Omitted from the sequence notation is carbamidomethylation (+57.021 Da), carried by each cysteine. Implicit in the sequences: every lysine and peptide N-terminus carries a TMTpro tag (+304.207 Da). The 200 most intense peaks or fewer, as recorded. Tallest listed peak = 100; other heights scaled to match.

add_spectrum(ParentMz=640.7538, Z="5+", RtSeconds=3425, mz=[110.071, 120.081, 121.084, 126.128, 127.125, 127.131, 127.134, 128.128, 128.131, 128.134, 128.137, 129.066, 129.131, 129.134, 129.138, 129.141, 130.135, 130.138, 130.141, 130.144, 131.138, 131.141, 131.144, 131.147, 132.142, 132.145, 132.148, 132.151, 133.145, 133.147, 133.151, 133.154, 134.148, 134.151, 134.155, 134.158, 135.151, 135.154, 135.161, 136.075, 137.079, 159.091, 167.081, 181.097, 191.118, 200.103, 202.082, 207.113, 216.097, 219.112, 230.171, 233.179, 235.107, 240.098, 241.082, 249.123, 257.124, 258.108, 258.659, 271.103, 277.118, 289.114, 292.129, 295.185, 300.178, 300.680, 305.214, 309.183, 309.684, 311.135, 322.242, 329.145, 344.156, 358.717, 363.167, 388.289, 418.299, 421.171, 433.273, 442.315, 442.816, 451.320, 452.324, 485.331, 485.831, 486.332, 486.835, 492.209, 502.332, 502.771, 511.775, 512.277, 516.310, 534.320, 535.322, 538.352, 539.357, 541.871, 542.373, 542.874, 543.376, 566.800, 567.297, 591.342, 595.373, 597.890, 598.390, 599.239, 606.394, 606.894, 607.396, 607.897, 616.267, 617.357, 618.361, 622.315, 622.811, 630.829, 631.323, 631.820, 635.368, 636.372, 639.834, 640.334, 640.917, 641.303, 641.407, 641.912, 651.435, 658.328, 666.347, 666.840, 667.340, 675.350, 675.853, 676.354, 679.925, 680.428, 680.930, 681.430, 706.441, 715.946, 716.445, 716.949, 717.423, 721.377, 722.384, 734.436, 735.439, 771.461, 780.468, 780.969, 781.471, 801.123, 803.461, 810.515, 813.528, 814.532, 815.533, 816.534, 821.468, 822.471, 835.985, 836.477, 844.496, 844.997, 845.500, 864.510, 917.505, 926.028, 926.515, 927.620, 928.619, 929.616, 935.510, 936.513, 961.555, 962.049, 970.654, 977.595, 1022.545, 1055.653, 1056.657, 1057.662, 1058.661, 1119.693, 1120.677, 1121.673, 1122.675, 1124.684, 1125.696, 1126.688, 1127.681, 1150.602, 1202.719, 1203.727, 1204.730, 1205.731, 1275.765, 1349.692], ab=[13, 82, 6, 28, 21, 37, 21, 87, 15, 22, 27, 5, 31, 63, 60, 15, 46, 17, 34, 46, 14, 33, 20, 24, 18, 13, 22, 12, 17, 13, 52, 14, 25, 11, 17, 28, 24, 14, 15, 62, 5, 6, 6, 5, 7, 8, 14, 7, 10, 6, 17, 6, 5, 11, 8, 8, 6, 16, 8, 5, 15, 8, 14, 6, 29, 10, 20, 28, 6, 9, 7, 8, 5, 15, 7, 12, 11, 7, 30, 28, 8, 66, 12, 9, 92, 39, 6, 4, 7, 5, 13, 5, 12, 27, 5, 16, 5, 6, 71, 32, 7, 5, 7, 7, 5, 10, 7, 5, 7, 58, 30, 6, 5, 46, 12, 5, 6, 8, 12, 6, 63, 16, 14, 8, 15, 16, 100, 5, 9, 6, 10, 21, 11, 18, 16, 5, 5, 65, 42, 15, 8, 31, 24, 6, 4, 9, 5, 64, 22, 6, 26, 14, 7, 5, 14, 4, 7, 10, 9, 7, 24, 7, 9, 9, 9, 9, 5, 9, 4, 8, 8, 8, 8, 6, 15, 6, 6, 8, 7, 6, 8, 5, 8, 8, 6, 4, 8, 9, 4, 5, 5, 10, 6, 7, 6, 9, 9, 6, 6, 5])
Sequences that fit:
- QTTVSNSQQAYQEAFEISKK (0.99)
Modified residues: only the fixed ones
Calculated mass: 3198.7342 Da
Precursor error: -0.5 ppm
Explained intensity: 75%
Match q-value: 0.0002
Organism: Homo sapiens
Precursor neutral mass: 3198.733 Da
Residues whose order the peaks leave open: none
Explained peaks: y3(2+) (485.831), reporter (128.128), Imm-F (120.081), y4(2+) (542.373), y1 (451.320), y6(2+) (680.428), b4 (734.436), b3 (635.368), reporter (129.134), Imm-Y (136.075), reporter (129.138), y5(2+) (606.894), reporter (133.151), reporter (130.135), reporter (130.144), b3-H2O (617.357), y6(2+) iso1 (680.930), y3(2+) iso1 (486.332), reporter (127.131), reporter (130.141), reporter (131.141), y4(2+) iso1 (542.874), y7(2+) (715.946), reporter (129.131), y5(2+) iso1 (607.396), b1 (433.273), y2(2+) (442.315), reporter (134.158), reporter (126.128), reporter (128.137), b2 (534.320), y8(2+) (780.468), reporter (134.148), reporter (131.147), y7(2+) iso1 (716.445), reporter (135.151), b5 (821.468), reporter (132.148), b4 iso1 (735.439), reporter (128.134), reporter (127.125), reporter (127.134), reporter (131.144), intact tag (305.214), reporter (132.142), reporter (130.138), reporter (134.155), reporter (133.145), internal QE (258.108), b3 iso1 (636.372), y6(2+) iso2 (681.430), reporter (128.131), reporter (135.161), reporter (129.141), internal FE (277.118), b6 (935.510), reporter (135.154), internal YQ (292.129), reporter (131.138), b5-H2O (803.461), reporter (133.154), internal SN (202.082), y8(2+) iso1 (780.969), reporter (132.145), reporter (133.147), b3-H2O iso1 (618.361), y1 iso1 (452.324), b2-H2O (516.310), reporter (132.151), reporter (134.151), internal QE-H2O (240.098), internal SQ (216.097), y5-H2O(2+) (597.890), internal QEA-H2O (311.135), y9(2+) (844.496), y9(2+) iso1 (844.997), y9-NH3(2+) (835.985), y10(2+) (926.028), y2(2+) iso1 (442.816), b7 (1022.545), internal FE-CO (249.123), a4 (706.441), internal QEA (329.145), internal SNS (289.114), internal QA (200.103), y11(2+) iso1 (962.049), internal QAY (363.167), internal AF-CO (191.118), y4(2+) iso2 (543.376), b5 iso1 (822.471), y5-H2O(2+) iso1 (598.390), b8 (1150.602), y8(2+) iso2 (781.471), internal YQE (421.171), y3 (970.654), internal AY-CO (207.113), y7(2+) iso2 (716.949), internal AF (219.112), internal QQ (257.124), b6 iso1 (936.513), Imm-F iso1 (121.084), y5(2+) iso2 (607.897), y8-H2O(2+) (771.461), y11(2+) (961.555), y3(2+) iso2 (486.835), Imm-Y iso1 (137.079), internal SQQ (344.156), b10 (1349.692), b2 iso1 (535.322), internal SNS-H2O (271.103), y9(2+) iso2 (845.500), internal AY (235.107), internal AYQE (492.209), b6-H2O (917.505)

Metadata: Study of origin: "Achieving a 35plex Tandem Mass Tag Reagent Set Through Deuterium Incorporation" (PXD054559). Sampled organism(s): Homo sapiens. The sample: material: cells. Proteolysis was carried out with trypsin. Fragmentation technique: HCD.